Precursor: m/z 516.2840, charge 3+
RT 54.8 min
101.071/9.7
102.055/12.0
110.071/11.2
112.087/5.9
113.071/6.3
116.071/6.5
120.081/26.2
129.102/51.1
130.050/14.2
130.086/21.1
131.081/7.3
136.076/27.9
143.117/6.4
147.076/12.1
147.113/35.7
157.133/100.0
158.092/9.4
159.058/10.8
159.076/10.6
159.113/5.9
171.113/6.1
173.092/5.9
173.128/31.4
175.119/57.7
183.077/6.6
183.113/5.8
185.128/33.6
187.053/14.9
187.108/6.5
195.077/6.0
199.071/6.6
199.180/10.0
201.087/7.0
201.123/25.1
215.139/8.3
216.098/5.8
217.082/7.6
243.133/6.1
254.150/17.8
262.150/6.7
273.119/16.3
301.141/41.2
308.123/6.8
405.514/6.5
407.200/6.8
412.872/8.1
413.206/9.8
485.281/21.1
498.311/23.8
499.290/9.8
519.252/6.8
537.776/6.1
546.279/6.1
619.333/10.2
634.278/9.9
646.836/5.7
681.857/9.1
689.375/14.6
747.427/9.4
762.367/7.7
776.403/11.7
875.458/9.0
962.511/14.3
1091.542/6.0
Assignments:
101.071	imm. Q
102.055	imm. E
129.102	y1-H2O
130.086	y1-NH3
147.113	y1
157.133	a2
185.128	b2
537.776	y9-NH3^2
546.279	y9^2
619.333	y5
681.857	y12^2
747.427	y6
962.511	y8
1091.542	y9
Interpretation: ALASLESQKEETIK [0.80]

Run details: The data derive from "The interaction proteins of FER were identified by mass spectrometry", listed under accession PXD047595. Source species: Arabidopsis thaliana. Bead-bound IP proteins denatured in GdmCl, filter-aided (10 kDa) trypsin digestion, C18 StageTip desalting; nano-LC C18 90 min gradient on Q Exactive Plus, top-20 DDA HCD. The digest was prepared with trypsin. For these measurements the instrument was Q Exactive Plus and fragmentation was done by HCD.